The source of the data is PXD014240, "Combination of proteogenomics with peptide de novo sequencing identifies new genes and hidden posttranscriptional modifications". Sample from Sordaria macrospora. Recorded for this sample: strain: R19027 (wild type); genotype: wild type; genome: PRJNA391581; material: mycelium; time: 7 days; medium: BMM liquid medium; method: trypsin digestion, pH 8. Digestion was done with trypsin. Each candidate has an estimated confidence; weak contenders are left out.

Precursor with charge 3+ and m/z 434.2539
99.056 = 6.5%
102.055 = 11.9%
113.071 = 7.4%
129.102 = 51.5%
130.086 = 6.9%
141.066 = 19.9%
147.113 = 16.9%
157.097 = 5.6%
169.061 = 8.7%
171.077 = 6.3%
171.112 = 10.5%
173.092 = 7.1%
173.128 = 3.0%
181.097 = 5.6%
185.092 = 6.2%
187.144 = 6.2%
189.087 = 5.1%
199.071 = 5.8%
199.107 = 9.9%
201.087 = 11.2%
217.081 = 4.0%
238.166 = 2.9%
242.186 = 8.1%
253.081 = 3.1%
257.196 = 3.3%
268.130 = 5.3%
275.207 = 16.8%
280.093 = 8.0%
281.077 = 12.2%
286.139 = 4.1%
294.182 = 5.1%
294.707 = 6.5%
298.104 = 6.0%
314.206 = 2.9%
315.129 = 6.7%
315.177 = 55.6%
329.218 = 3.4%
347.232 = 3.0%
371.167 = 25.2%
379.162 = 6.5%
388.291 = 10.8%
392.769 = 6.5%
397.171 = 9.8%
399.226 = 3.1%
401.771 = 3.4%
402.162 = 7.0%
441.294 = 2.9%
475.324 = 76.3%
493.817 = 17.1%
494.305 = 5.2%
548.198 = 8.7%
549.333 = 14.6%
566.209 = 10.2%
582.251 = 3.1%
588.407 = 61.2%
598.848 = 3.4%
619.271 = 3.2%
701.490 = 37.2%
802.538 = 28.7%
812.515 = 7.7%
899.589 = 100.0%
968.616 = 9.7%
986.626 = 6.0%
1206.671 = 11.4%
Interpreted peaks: y_1 +K (147.113); y_2 +K (275.207); y_3 +L (388.291); y_4 +S (475.324); y_4++ (238.166); y_5 +L (588.407); y_5++ (294.707); y_6 +L (701.490); y_7 +T (802.538); y_7++ (401.771); y_8 +P (899.589); y_9 +S (986.626); y_9++ (493.817); b_3 +NAE (315.129); b_4 +S (402.162); y_1-H2O (129.102); y_1-NH3 (130.086); y_2-H2O (257.196); y_7-H2O++ (392.769); y_8-H2O++ (441.294); y_9-H2O (968.616); y_10-H2O++ (549.333); b_2-NH3 (169.061); b_3-NH3 (298.104); b_6-H2O (582.251); int(SP-CO) (157.097); int(PT-CO) (171.112); int(AE-CO) (173.092); int(PT-H2O) (181.097); int(SP) (185.092); int(ES-CO) (189.087); int(ES-H2O) (199.071); int(PT) (199.107); int(AE) (201.087); int(ES) (217.081); int(LK) (242.186); int(SPT-H2O) (268.130); int(SPT) (286.139); int(LLS) (314.206); int(SLK) (329.218); int(SPTL) (399.226); immonium E (102.055)
Best candidate: NAESPTLLSLKK (almost certain, 99%)
Mods: none
Molecular formula: C57H101N15O19
Precursor error: +0.0 ppm
Backbone bonds with an ion: 9 of 11
Source protein: Coatomer subunit alpha (SMACR_03535, A0A8S8ZZB5)